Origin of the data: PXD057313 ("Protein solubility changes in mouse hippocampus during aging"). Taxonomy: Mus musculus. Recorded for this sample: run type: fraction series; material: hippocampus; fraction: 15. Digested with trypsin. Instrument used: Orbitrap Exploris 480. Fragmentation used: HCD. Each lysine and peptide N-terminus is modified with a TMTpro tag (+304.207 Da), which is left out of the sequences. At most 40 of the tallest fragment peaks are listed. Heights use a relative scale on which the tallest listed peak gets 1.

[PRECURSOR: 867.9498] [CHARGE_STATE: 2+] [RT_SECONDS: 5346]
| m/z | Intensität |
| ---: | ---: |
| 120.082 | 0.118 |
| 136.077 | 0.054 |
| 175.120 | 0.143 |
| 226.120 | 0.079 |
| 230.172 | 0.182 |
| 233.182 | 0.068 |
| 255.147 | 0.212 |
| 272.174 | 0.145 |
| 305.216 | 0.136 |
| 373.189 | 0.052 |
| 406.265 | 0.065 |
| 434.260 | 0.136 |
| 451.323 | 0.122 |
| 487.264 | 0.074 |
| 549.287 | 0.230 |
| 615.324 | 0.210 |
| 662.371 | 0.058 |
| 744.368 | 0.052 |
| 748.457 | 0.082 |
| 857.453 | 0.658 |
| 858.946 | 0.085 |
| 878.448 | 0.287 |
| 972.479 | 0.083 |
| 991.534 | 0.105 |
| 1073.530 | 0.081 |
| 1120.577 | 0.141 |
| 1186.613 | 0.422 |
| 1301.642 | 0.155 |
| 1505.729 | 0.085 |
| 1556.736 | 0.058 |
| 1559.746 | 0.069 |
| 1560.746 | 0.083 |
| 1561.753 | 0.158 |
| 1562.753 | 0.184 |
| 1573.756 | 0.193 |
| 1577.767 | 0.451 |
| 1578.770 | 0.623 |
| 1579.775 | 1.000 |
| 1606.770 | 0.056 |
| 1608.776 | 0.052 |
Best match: EDLTDLEQAGSPR, firm
Calculated mass: 1733.8756 Da; Precursor mass error: +5.4 ppm; Explained intensity: 48%; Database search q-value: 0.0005; Source protein: Golgi-specific brefeldin A-resistance guanine nucleotide exchange factor 1 (Gbf1, Q6DFZ1); Residues: 304-316; Order not fixed by the main ion series: A9-S11
Fragment assignments: y1 175.12; y2 272.17; y5 487.26; y6 615.32; y7 744.37; y8 857.45; y9 972.48; y10 1073.53; y11 1186.61; y12 1301.64; b1 434.26; b2 549.29; b3 662.37; b5 878.45; b6 991.53; b7 1120.58; y2-NH3 255.15; a1 406.27; p-H2O++ 858.95; whole tag 305.22